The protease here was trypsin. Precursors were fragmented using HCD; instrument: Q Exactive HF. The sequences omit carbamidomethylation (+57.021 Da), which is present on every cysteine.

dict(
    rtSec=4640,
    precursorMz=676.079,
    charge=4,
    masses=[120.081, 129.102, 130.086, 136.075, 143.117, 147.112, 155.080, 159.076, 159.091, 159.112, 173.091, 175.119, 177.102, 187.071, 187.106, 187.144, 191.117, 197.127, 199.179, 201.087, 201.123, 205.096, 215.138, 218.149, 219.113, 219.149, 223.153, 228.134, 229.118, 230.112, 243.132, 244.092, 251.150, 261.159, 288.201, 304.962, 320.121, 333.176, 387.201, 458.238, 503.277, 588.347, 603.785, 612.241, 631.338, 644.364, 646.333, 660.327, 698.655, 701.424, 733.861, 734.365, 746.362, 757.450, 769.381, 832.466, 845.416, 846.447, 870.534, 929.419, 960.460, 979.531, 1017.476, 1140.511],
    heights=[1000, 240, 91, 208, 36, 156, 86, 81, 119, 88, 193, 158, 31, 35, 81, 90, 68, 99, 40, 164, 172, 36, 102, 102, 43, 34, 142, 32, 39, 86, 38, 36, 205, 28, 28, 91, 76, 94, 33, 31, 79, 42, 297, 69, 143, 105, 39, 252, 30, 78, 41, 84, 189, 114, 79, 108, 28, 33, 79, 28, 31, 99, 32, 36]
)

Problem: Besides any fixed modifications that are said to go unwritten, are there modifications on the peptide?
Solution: Yes. Modification list: deamidation on N24.

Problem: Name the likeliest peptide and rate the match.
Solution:
  HLVGGERDPMNLFAFGDVDGAGIN[+0.9840]AK	98%

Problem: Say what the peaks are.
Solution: 120.081 -> F immonium, 129.102 -> y1-H2O, 130.086 -> y1-NH3, 147.112 -> y1, 159.076 -> int. GE-CO, 177.102 -> int. FG-CO, 187.071 -> int. GE, 191.117 -> int. FA-CO, 201.123 -> y2-NH3, 205.096 -> int. FG, 218.149 -> y2, 219.113 -> int. FA, 223.153 -> a2, 228.134 -> int. NL, 229.118 -> int. IN[+0.9840], 244.092 -> int. GGE, 251.150 -> b2, 261.159 -> int. LF, 320.121 -> int. FGD, 333.176 -> y3, 503.277 -> y5, 603.785 -> b11²⁺, 631.338 -> y7, 660.327 -> b12²⁺, 733.861 -> b13²⁺, 746.362 -> y8, 769.381 -> b14²⁺, 960.460 -> y10, 1017.476 -> y11

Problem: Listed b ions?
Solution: b2, b11, b12, b13 and b14.